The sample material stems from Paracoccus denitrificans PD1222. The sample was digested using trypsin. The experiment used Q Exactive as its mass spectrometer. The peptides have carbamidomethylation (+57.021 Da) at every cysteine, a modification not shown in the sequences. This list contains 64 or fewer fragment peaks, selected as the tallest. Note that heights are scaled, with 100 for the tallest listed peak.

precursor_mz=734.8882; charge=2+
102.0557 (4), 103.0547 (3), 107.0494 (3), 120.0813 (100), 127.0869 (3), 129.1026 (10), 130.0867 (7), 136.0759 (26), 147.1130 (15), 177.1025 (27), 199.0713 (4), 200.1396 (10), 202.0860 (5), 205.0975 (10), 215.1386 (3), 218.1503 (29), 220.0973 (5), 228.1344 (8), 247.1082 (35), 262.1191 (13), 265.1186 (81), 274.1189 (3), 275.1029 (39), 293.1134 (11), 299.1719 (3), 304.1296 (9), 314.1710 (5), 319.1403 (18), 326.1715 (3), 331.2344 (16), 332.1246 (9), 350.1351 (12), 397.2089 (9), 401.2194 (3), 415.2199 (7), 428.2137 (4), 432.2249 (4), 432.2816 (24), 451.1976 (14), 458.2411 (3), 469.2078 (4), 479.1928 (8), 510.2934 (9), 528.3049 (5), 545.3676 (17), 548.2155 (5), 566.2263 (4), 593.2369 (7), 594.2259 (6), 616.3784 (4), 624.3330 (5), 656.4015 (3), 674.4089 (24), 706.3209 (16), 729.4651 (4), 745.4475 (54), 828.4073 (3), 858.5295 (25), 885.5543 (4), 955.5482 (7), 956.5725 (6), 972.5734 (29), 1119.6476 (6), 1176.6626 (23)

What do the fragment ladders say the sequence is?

The precursor ion at m/z 734.8882 carries charge 2+, so its neutral mass is 1467.762 Da.

The y series goes from the C-terminus, and its starting value is water plus a proton (19.018):
y1 147.1130: +128.0952 = K
y2 218.1503: +71.0373 = A
y3 331.2344: +113.0841 = L/I
y4 432.2816: +101.0472 = T
y5 545.3676: +113.0860 = L/I
y6 674.4089: +129.0413 = E
y7 745.4475: +71.0386 = A
y8 858.5295: +113.0820 = L/I
y9 972.5734: +114.0439 = N
y10 1119.6476: +147.0742 = F
y11 1176.6626: +57.0150 = G
Last y ion to MH+: 292.11 = a gap that may be E + Y (this step gives no order)

b ions read from the N-terminal end; the starting point is a proton (1.007):
b2 293.1134: +292.1061 = a gap that may be E + Y (this step gives no order)
b3 350.1351: +57.0217 = G

These singly charged ions give only part of the sequence: <292.1061>GFNLAELTLAK. I and L are not distinguished.

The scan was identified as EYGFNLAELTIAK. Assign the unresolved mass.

- EY: calculated 292.106, observed 292.1061
Total: 1467.761 Da calculated, 1467.762 Da from the precursor.

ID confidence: 99%
Annotated peaks:
120.08,imm(F)
265.12,a2
745.45,y7
275.10,b2-H2O
972.57,y9
218.15,y2
177.10,int GF-CO
136.08,imm(Y)
858.53,y8
674.41,y6
432.28,y4
1176.66,y11
319.14,int GFN
545.37,y5
331.23,y3
706.32,b6-H2O
147.11,y1
262.12,int FN
350.14,b3
293.11,b2
205.10,int GF
129.10,y1-H2O
200.14,y2-H2O
332.12,b3-H2O
479.19,b4-H2O
228.13,int NL
593.24,b5-H2O
415.22,int AELT
955.55,y9-NH3
130.09,y1-NH3
594.23,b5-NH3
1119.65,y10
314.17,int LAE
102.06,a1
428.21,int NLAE
432.22,int GFNL
215.14,int LT
299.17,int NLA
656.40,y6-H2O